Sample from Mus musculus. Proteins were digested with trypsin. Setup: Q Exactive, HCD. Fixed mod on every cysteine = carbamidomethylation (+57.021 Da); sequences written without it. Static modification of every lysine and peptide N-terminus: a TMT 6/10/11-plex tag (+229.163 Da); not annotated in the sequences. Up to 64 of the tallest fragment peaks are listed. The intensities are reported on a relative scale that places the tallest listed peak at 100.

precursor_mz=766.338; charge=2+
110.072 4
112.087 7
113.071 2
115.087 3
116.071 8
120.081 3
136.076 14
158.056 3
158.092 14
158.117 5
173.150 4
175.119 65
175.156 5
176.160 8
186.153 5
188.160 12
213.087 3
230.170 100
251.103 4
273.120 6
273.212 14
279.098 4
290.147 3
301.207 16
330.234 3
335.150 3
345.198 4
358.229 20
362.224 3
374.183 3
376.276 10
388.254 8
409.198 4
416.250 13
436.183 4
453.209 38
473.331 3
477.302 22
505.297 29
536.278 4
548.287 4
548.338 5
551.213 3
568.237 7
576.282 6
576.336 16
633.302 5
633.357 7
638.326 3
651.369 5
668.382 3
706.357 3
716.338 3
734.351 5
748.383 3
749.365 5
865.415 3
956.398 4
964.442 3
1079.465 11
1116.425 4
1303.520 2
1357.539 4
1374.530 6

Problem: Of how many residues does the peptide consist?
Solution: The peptide is 10 residues long.

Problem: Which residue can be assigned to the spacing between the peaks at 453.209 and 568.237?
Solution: Gap of 115.028 observed, consistent with residue mass 115.027 for aspartate (D).

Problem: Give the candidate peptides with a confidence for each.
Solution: WCGTTEDYDR
ID confidence: secure

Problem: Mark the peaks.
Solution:
230.170,tag ion
175.119,y1
453.209,y3
136.076,immonium Y
158.092,y1-NH3
416.250,b1
1079.465,b7
388.254,a1
568.237,y4
112.087,immonium R-NH3
576.282,b2
273.120,y2-NH3
734.351,b4
633.302,b3
548.287,a2
436.183,y3-NH3
956.398,y8
1116.425,y9
964.442,b6
290.147,y2
706.357,a4
551.213,y4-NH3
716.338,b4-H2O

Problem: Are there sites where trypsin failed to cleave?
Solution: No, none.